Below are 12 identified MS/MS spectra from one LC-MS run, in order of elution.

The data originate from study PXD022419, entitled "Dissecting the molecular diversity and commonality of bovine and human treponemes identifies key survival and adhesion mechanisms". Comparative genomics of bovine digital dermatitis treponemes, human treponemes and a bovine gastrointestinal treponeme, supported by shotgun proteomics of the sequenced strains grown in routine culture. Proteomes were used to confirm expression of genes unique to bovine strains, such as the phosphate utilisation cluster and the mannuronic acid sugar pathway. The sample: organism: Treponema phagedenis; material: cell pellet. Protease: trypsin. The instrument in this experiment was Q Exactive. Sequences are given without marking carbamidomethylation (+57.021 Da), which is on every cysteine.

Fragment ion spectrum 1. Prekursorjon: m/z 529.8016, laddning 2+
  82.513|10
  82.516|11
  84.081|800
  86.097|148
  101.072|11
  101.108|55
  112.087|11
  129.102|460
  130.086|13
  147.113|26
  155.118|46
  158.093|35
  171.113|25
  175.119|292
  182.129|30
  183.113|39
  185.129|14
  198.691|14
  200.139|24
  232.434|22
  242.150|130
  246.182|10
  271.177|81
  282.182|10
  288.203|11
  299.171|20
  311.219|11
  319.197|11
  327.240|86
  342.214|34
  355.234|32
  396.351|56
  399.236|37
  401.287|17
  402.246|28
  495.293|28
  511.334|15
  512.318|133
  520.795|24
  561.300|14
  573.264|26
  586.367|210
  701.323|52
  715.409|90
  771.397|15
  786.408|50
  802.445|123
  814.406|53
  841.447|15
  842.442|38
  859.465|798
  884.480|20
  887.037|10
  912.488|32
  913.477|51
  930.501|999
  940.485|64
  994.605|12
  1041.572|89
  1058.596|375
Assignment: KAGSEGQLLR
ID confidence: high, 99%
Chemical formula: C44H79N15O15 | Theoretical neutral mass: 1057.5880 Da | Order taken from the database: G6-Q7
Assigned peaks: 175.12 y1, 288.20 y2, 401.29 y3, 586.37 y5, 715.41 y6, 802.45 y7, 859.47 y8, 930.50 y9, 200.14 b2, 771.40 b8, 884.48 b9, 158.09 y1-NH3, 271.18 y2-NH3, 511.33 y4-H2O, 512.32 y4-NH3, 841.45 y8-H2O, 842.44 y8-NH3, 912.49 y9-H2O, 913.48 y9-NH3, 182.13 b2-H2O, 183.11 b2-NH3, 101.11 a1, 520.80 precursor-H2O++, 1058.60 precursor, 242.15 int. QL, 299.17 int. GQL, 355.23 int. QLL, 84.08 imm. K-NH3, 86.10 imm. L/I, 101.07 imm. Q, 112.09 imm. R-NH3

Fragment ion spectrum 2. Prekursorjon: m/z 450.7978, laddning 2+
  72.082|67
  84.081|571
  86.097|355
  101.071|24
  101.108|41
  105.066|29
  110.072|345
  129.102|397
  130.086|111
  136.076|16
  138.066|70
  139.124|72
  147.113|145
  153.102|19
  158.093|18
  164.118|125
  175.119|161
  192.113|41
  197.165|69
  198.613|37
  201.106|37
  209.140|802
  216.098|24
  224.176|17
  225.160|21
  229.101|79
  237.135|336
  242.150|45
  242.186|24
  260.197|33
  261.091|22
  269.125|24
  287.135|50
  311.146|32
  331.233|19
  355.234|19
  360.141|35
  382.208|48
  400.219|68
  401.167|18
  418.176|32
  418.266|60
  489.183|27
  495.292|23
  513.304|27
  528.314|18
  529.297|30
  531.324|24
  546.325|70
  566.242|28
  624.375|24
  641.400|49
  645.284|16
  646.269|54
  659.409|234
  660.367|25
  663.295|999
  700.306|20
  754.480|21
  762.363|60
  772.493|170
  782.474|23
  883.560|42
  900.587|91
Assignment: KLIQSAIK
ID confidence: high, 99%
Chemical formula: C41H77N11O11 | Theoretical neutral mass: 899.5804 Da | Order taken from the database: none
Assigned peaks: 147.11 y1, 260.20 y2, 331.23 y3, 418.27 y4, 546.33 y5, 659.41 y6, 772.49 y7, 242.19 b2, 641.40 b6, 754.48 b7, 129.10 y1-H2O, 130.09 y1-NH3, 528.31 y5-H2O, 529.30 y5-NH3, 224.18 b2-H2O, 225.16 b2-NH3, 624.38 b6-NH3, 101.11 a1, 900.59 precursor, 269.13 int. QSA-H2O, 287.14 int. QSA, 355.23 int. LIQ, 400.22 int. IQSA, 84.08 imm. K-NH3, 86.10 imm. L/I, 101.07 imm. Q

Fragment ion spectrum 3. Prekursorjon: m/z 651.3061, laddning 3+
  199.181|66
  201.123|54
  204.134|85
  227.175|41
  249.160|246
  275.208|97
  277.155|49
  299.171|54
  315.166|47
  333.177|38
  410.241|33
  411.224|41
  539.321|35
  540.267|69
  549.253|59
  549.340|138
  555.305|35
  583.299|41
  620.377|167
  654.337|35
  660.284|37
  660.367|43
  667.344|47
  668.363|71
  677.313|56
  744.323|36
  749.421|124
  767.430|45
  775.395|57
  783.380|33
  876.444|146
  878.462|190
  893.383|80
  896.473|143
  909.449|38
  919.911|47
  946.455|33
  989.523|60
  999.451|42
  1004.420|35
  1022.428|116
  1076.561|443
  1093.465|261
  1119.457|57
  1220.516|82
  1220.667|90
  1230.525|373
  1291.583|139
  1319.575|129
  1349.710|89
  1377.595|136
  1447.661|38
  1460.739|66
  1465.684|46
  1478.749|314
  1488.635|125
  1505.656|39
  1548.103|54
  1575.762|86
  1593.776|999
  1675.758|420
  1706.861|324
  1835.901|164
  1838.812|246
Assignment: IYGIQFHAETDQSEEGK
ID confidence: high, 99%
Chemical formula: C85H126N22O31 | Theoretical neutral mass: 1950.8959 Da | Order taken from the database: G3-I4, T10-D11, S13-E14, G16-K17
Assigned peaks: 204.13 y2, 333.18 y3, 549.25 y5, 677.31 y6, 893.38 y8, 1022.43 y9, 1093.47 y10, 1230.53 y11, 1377.60 y12, 1505.66 y13, 1675.76 y15, 1838.81 y16, 919.91 y16++, 277.16 b2, 315.17 y3-H2O, 660.28 y6-NH3, 1004.42 y9-H2O, 1488.64 y13-NH3, 744.32 y13-H2O++, 249.16 a2, 299.17 int. GIQ
Likely interfering peptide: EVKPLAEEIDEEERFPSETVKK/4 at m/z 651.34, with 275.21 y2, 767.43 b7, 896.47 b8, 1220.67 y10, 1349.71 y11, 1478.75 y12, 1593.78 y13, 1706.86 y14, 1835.90 y15

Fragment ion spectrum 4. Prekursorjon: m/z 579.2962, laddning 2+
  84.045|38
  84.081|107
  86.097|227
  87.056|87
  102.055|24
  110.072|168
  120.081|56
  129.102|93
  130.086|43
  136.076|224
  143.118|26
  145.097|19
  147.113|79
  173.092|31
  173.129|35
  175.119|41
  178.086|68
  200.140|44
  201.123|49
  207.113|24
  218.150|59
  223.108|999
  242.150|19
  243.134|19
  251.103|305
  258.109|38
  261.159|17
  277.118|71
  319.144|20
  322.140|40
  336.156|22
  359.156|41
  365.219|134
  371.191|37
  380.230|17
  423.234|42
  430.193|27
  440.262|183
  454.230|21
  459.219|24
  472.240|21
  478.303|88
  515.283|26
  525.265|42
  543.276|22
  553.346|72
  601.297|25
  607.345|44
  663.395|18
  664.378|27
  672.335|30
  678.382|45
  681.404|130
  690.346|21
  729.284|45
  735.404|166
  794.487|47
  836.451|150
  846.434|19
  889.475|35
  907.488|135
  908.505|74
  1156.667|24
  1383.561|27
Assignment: SYATGAELFAK
ID confidence: high, 99%
Chemical formula: C53H80N12O17 | Theoretical neutral mass: 1156.5764 Da | Order taken from the database: S1-Y2
Assigned peaks: 147.11 y1, 218.15 y2, 365.22 y3, 478.30 y4, 607.35 y5, 678.38 y6, 735.40 y7, 836.45 y8, 907.49 y9, 251.10 b2, 322.14 b3, 129.10 y1-H2O, 130.09 y1-NH3, 200.14 y2-H2O, 201.12 y2-NH3, 889.48 y9-H2O, 223.11 a2, 145.10 int. AT-CO, 173.09 int. AT, 243.13 int. EL, 258.11 int. GAE, 261.16 int. LF, 336.16 int. YAT, 359.16 int. TGAE, 371.19 int. GAEL, 84.05 imm. E-H2O, 84.08 imm. K-NH3, 86.10 imm. L/I, 102.06 imm. E, 120.08 imm. F, 136.08 imm. Y
Likely interfering peptide: SYNIQLPPAR/2 at m/z 579.82, with 175.12 y1, 440.26 y4, 553.35 y5, 681.40 y6, 794.49 y7

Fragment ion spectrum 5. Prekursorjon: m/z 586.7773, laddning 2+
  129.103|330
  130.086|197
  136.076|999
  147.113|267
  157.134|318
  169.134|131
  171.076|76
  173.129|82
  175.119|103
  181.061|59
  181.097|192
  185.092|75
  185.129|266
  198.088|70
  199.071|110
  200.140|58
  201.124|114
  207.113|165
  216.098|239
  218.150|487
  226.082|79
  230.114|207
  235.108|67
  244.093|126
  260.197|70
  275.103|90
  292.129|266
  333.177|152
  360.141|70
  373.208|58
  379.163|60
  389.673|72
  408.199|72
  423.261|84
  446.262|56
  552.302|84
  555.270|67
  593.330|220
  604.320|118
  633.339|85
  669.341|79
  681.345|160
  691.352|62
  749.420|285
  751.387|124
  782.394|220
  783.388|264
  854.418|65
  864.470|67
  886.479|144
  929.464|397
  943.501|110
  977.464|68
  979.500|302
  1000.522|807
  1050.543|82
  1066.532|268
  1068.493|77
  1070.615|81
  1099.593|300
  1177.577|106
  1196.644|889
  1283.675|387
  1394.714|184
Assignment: NEFTEEYLK
ID confidence: high, 99%
Chemical formula: C53H77N11O19 | Theoretical neutral mass: 1171.5397 Da | Order taken from the database: N1-E2
Assigned peaks: 147.11 y1, 260.20 y2, 423.26 y3, 552.30 y4, 681.35 y5, 782.39 y6, 929.46 y7, 244.09 b2, 129.10 y1-H2O, 130.09 y1-NH3, 226.08 b2-H2O, 216.10 a2, 360.14 int. TEE, 136.08 imm. Y
Likely interfering peptide: IAYQSPVGGHGVFIDAK/3 at m/z 586.98, with 185.13 b2, 218.15 y2, 333.18 y3, 446.26 y4, 593.33 y5, 749.42 y7, 886.48 y8, 943.50 y9, 1000.52 y10, 1099.59 y11, 1196.64 y12, 1283.68 y13

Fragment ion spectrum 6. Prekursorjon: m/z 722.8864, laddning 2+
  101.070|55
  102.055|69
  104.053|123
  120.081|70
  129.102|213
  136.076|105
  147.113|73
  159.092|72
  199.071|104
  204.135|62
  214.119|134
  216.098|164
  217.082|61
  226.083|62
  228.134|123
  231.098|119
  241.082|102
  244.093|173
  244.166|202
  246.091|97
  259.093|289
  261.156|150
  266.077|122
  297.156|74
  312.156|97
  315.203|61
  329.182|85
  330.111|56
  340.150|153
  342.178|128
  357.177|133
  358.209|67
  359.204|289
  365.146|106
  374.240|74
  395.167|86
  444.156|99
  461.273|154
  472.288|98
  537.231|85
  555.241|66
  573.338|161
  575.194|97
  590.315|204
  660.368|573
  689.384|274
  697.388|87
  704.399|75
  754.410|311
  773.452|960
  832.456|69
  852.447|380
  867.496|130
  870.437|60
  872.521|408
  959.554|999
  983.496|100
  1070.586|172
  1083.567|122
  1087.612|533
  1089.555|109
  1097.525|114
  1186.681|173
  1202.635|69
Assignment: EEVQSVLSTLPSR
ID confidence: high, 99%
Chemical formula: C61H105N17O23 | Theoretical neutral mass: 1443.7569 Da | Order taken from the database: P11-R13
Assigned peaks: 359.20 y3, 472.29 y4, 573.34 y5, 660.37 y6, 773.45 y7, 872.52 y8, 959.55 y9, 1087.61 y10, 1186.68 y11, 259.09 b2, 342.18 y3-NH3, 1070.59 y10-NH3, 241.08 b2-H2O, 340.15 b3-H2O, 555.24 b5-H2O, 102.06 a1, 231.10 a2, 216.10 int. QS, 228.13 int. VQ, 357.18 int. EVQ, 101.07 imm. Q
Likely interfering peptide: ESMNMYVESLGGK/2 at m/z 722.82, with 147.11 y1, 204.14 y2, 217.08 b2, 261.16 y3, 374.24 y4, 461.27 y5, 590.32 y6, 689.38 y7, 852.45 y8, 1097.53 y10

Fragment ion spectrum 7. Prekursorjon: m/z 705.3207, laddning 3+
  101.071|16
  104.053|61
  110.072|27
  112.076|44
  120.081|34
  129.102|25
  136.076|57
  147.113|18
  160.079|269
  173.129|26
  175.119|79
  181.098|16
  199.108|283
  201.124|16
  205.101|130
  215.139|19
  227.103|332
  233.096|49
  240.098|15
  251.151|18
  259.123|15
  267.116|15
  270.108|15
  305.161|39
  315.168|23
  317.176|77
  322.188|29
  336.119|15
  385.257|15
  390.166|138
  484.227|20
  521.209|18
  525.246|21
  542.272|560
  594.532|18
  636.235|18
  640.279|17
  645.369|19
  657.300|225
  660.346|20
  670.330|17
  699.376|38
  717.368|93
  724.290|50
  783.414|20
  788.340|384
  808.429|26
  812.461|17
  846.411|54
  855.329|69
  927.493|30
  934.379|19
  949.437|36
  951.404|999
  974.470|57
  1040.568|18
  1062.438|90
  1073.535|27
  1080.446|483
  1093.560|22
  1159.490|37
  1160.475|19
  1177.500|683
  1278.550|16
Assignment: HLEDNDMWVQEGPTTWR
ID confidence: fairly high, 90%
Chemical formula: C92H132N26O30S | Theoretical neutral mass: 2112.9323 Da | Order taken from the database: H1-L2, E3-D6, P13-W16
Assigned peaks: 175.12 y1, 660.35 y5, 717.37 y6, 846.41 y7, 974.47 y8, 1073.54 y9, 251.15 b2, 724.29 b6, 855.33 b7, 521.21 b8++, 101.07 imm. Q, 104.05 imm. M, 110.07 imm. H
Likely interfering peptide: MTPEYMDGYFR/2 at m/z 705.30, with 233.10 b2, 322.19 y2, 542.27 y4, 657.30 y5, 788.34 y6, 951.40 y7, 1080.45 y8, 1177.50 y9, 1278.55 y10

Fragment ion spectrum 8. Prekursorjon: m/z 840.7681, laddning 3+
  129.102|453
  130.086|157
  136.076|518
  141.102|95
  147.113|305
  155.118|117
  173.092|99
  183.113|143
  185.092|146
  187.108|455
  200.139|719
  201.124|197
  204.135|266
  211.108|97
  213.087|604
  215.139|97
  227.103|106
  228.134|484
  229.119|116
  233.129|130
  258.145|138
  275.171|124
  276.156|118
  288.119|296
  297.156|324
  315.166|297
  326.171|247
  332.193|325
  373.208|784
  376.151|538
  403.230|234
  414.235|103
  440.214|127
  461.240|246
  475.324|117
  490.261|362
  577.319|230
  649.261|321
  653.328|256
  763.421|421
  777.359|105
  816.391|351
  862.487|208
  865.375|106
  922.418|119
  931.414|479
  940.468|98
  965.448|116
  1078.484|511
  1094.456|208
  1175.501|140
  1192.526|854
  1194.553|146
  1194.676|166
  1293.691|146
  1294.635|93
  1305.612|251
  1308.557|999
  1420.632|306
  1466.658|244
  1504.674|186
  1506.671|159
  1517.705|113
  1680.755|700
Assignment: NISVQVIDDDKGCTLVSVSTLEK
ID confidence: fairly high, 90%
Chemical formula: C106H182N28O40S | Theoretical neutral mass: 2519.2789 Da | Order taken from the database: N1-I2, Q5-V6, I7-L15, S17-V18, S19-L21
Assigned peaks: 147.11 y1, 276.16 y2, 577.32 y5, 763.42 y7, 862.49 y8, 940.47 y17++, 228.13 b2, 315.17 b3, 414.24 b4, 129.10 y1-H2O, 130.09 y1-NH3, 258.15 y2-H2O, 373.21 y7-H2O++, 211.11 b2-NH3, 297.16 b3-H2O, 200.14 a2
Likely interfering peptide: YPDINFDYYSAGAGK/2 at m/z 840.88, with 204.14 y2, 275.17 y3, 332.19 y4, 376.15 b3, 403.23 y5, 490.26 y6, 653.33 y7, 816.39 y8, 865.38 b7, 931.41 y9, 1078.48 y10, 1192.53 y11, 1305.61 y12, 1420.63 y13

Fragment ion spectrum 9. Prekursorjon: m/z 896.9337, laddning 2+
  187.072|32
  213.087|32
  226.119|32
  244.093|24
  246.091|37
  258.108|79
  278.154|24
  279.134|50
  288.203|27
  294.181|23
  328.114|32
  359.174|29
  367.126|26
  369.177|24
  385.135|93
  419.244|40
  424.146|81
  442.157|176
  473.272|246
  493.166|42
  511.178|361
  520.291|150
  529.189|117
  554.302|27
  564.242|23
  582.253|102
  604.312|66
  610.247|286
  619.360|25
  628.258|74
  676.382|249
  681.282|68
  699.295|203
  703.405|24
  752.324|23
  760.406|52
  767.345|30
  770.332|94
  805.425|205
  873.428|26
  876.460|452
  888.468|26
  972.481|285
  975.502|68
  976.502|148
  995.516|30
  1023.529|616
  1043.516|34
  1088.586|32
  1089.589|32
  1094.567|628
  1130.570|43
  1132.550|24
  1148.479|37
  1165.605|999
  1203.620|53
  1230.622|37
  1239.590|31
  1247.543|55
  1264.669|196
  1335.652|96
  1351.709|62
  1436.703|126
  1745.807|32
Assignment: [Gln->pyro-Glu]-QSEGGSVAAFAEGVTMIR
ID confidence: high, 99%
Chemical formula: C76H121N21O27S | Theoretical neutral mass: 1791.8461 Da | Order taken from the database: Q1-E3, I17-R18
Assigned peaks: 288.20 y2, 419.24 y3, 520.29 y4, 619.36 y5, 676.38 y6, 805.43 y7, 876.46 y8, 1023.53 y9, 1094.57 y10, 1165.61 y11, 1264.67 y12, 1351.71 y13, 328.11 b3, 385.14 b4, 442.16 b5, 529.19 b6, 628.26 b7, 699.30 b8, 770.33 b9, 367.13 b4-H2O, 424.15 b5-H2O, 511.18 b6-H2O, 610.25 b7-H2O, 681.28 b8-H2O, 752.32 b9-H2O, 187.07 int. EG, 244.09 int. EGG, 258.11 int. AEG
Likely interfering peptide: NMITGAAQMDGGVLVVSAPDGVMPQTK/3 at m/z 896.44, with 246.09 b2, 359.17 b3, 473.27 y4, 604.31 y5, 760.41 y7, 972.48 y9, 1043.52 y10

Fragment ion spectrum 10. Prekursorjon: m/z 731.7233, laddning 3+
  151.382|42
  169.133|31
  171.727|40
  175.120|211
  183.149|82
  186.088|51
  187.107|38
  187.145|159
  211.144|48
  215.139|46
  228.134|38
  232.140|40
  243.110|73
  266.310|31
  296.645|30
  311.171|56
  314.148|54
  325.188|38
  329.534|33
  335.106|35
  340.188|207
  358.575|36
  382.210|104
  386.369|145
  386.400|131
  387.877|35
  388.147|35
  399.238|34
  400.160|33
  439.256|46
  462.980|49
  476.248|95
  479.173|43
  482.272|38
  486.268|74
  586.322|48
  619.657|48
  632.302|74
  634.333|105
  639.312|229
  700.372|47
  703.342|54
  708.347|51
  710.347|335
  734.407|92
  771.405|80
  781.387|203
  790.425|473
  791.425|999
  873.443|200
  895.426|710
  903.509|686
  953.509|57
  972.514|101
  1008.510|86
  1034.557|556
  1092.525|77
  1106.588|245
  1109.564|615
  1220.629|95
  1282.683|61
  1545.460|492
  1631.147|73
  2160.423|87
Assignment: LTPIEVFNAVTINAAYSVDR
ID confidence: fairly high, 90%
Chemical formula: C99H157N25O31 | Theoretical neutral mass: 2192.1477 Da | Order taken from the database: L1-T2, P3-V10, S17-D19
Assigned peaks: 175.12 y1, 476.25 y4, 639.31 y5, 710.35 y6, 781.39 y7, 895.43 y8, 1008.51 y9, 1109.56 y10, 215.14 b2, 1092.53 y10-NH3, 187.15 a2, 340.19 int. PIE, 439.26 int. PIEV, 586.32 int. PIEVF, 700.37 int. PIEVFN
Likely interfering peptide: LGANAMLGVSMAVAR/2 at m/z 730.89, with 634.33 y6, 790.43 y8, 903.51 y9, 1034.56 y10

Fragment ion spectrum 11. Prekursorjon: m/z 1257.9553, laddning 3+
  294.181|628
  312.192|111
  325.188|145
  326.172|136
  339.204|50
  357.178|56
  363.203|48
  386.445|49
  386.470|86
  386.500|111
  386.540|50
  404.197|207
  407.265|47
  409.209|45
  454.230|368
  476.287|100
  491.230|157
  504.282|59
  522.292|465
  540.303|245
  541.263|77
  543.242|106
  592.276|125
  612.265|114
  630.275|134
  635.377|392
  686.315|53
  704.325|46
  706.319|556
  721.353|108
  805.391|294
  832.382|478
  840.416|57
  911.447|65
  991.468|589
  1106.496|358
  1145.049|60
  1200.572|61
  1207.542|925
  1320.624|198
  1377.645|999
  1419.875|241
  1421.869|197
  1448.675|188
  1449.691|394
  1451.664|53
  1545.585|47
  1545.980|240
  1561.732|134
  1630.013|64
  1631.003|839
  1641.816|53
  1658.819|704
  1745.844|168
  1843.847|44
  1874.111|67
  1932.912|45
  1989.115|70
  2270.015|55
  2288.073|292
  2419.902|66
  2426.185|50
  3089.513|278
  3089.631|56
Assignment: DLPLTLPQVESYQPTGTGESPLAGITDWVNTSCPK
ID confidence: fairly high, 90%
Chemical formula: C166H259N41O57S | Theoretical neutral mass: 3770.8349 Da | Order taken from the database: D1-P3, L4-T5, L6-Q13, P14-E19, P21-L22, C33-K35
Assigned peaks: 404.20 y3, 491.23 y4, 592.28 y5, 706.32 y6, 805.39 y7, 991.47 y8, 1106.50 y9, 1207.54 y10, 1320.62 y11, 1377.65 y12, 1448.68 y13, 1658.82 y15, 1745.84 y16, 2288.07 y22, 326.17 b3, 540.30 b5, 522.29 b5-H2O, 635.38 b6-H2O, 294.18 int. PLT-H2O, 312.19 int. PLT, 325.19 int. PQV, 339.20 int. LPQ, 357.18 int. QVE, 454.23 int. PQVE, 541.26 int. PQVES, 543.24 int. PTGTGE, 704.33 int. PQVESY

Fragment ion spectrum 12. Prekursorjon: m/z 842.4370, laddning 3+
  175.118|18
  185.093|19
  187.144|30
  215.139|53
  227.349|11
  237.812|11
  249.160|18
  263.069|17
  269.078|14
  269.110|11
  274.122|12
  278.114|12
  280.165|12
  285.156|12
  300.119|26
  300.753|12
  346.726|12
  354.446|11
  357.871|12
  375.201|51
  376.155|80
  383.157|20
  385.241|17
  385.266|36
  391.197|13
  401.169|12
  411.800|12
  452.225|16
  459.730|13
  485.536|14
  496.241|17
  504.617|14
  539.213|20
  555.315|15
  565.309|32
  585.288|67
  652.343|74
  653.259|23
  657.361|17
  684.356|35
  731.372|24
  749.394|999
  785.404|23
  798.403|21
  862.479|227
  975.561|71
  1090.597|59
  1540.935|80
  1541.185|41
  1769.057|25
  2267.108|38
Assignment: ITPSDTLAVNYLM[Oxidation]DLLPSLYNR
ID confidence: fairly high, 90%
Chemical formula: C113H181N27O36S | Theoretical neutral mass: 2524.2883 Da | Order taken from the database: I1-T2, P3-M13, Y20-N21
Assigned peaks: 175.12 y1, 452.23 y3, 565.31 y4, 652.34 y5, 749.39 y6, 375.20 y6++, 862.48 y7, 975.56 y8, 1090.60 y9, 215.14 b2, 496.24 b5-H2O, 187.14 a2, 185.09 int. PS, 263.07 int. M[Oxidation]D, 278.11 int. NY, 285.16 int. AVN, 300.12 int. PSD, 376.16 int. LM[Oxidation]D, 385.24 int. TLAV, 391.20 int. NYL, 401.17 int. TPSD, 539.21 int. YLM[Oxidation]D, 585.29 int. PSDTLA